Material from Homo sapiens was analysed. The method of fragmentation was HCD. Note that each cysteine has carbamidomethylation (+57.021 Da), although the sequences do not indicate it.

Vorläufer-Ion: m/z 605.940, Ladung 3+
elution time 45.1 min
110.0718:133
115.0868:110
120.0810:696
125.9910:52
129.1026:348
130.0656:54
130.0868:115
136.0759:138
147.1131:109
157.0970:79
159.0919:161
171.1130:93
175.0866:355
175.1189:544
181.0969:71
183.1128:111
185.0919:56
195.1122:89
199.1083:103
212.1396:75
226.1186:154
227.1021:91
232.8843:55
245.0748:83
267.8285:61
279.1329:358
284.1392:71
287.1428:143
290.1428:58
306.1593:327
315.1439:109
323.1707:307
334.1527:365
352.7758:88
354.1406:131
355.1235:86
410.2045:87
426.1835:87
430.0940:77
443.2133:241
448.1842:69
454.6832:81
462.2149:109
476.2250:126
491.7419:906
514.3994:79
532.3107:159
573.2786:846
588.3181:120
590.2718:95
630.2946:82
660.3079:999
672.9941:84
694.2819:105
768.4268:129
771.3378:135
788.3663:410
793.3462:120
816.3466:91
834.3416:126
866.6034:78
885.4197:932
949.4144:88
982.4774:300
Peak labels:
  175.12 y1
  290.14 y2
  476.23 y3
  573.28 y4
  287.14 y4++
  660.31 y5
  788.37 y6
  885.42 y7
  443.21 y7++
  982.48 y8
  491.74 y8++
  334.15 b2
  462.21 b3
  590.27 b4
  834.34 b6
  771.34 y6-NH3
  306.16 a2
  157.10 int(SP-CO)
  185.09 int(SP)
  195.11 int(PP)
  199.11 int(EP-CO)
  226.12 int(PQ)
  227.10 int(EP)
  245.07 int(DE)
  284.14 int(PW)
  315.14 int(WQ)
  323.17 int(PPQ)
  410.20 int(PPQS)
  120.08 immonium F
  159.09 immonium W
Ranked matches:
1) FWQQDEPPQSPWDR - secure, 99%
Mods: none; Calculated mass: 1814.8012 Da; Source protein: Apolipoprotein A-I (APOA1, P02647); Location: 21-34; Organism: Homo sapiens; Precursor neutral mass: 1814.798 Da